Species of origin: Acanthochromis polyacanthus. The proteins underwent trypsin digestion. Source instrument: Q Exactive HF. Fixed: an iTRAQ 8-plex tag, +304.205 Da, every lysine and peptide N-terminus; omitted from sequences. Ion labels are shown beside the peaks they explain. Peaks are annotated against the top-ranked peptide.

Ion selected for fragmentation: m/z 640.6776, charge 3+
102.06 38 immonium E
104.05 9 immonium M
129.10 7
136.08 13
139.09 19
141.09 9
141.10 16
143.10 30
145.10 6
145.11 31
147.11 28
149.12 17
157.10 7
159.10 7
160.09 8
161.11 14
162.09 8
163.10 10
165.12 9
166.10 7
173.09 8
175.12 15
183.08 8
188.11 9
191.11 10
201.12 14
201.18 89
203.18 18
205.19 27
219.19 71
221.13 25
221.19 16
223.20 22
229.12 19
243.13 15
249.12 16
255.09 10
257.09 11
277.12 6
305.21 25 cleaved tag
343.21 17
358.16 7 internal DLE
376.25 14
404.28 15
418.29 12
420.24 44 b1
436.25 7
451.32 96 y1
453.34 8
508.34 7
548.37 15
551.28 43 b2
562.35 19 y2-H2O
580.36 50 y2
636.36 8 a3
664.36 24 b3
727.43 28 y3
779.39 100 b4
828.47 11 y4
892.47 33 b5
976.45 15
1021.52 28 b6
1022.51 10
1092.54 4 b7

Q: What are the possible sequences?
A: DMIDLEATFEK
Confidence in the match: 0.99

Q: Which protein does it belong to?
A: V-type proton ATPase subunit a (A0A3Q1FWF9), residues 93 to 103; it is shared, with other genes numbering 2.